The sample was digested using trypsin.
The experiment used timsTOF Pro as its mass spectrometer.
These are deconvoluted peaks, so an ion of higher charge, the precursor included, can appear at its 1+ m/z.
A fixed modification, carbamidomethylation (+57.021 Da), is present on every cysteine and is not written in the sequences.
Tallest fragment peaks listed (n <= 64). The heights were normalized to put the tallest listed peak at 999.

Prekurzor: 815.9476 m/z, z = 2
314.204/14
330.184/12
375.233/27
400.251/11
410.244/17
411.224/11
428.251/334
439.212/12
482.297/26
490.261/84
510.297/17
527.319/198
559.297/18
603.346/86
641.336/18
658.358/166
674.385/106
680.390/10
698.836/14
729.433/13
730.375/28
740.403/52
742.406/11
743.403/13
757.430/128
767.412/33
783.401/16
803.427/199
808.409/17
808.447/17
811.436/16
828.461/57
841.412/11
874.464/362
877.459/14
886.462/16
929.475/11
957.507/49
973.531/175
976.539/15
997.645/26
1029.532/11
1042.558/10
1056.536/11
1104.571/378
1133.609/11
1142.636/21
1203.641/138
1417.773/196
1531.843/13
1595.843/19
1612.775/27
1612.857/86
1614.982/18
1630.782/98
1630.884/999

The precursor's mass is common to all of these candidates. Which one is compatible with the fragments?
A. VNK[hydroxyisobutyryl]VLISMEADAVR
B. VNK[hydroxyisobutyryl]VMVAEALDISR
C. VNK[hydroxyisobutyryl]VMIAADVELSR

B.

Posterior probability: 90%
Fragment assignments: 375.23 y3; 490.26 y4; 603.35 y5; 674.39 y6; 803.43 y7; 874.46 y8; 973.53 y9; 1104.57 y10; 1203.64 y11; 1417.77 y12; 428.25 b3; 527.32 b4; 658.36 b5; 757.43 b6; 828.46 b7; 957.51 b8; 410.24 b3-H2O; 411.22 b3-NH3; 510.30 b4-NH3; 641.34 b5-NH3; 740.40 b6-NH3; 811.44 b7-NH3; 729.43 a6; 1630.88 precursor; 330.18 int. VMV